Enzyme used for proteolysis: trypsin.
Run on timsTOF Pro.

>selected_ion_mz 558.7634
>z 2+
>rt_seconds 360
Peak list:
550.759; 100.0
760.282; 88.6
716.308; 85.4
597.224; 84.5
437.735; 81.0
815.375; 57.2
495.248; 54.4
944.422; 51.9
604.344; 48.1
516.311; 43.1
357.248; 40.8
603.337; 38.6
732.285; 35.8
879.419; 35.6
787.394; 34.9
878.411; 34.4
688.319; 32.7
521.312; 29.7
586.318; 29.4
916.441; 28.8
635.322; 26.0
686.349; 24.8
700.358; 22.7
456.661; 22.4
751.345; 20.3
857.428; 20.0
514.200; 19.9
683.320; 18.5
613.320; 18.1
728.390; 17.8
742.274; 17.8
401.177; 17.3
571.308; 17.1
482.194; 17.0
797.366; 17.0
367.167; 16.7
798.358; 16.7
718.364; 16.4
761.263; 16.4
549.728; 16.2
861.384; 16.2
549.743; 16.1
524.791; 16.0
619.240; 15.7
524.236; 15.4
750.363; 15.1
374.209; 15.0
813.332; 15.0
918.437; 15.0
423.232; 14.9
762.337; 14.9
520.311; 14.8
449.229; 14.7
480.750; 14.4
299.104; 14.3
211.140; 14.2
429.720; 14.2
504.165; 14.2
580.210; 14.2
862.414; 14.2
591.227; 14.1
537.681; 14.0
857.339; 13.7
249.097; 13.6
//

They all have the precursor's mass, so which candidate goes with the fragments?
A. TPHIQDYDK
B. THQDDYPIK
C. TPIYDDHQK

Choose B, THQDDYPIK. Counting the matched b and y ions gives 1 for A, 8 for B and 1 for C.

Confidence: 99%
Fragment ions: 357.25 -> y(3); 367.17 -> b(3); 374.21 -> int(YPI); 482.19 -> b(4); 520.31 -> y(4); 597.22 -> b(5); 742.27 -> b(6)-H2O; 750.36 -> y(6); 760.28 -> b(6); 857.34 -> b(7)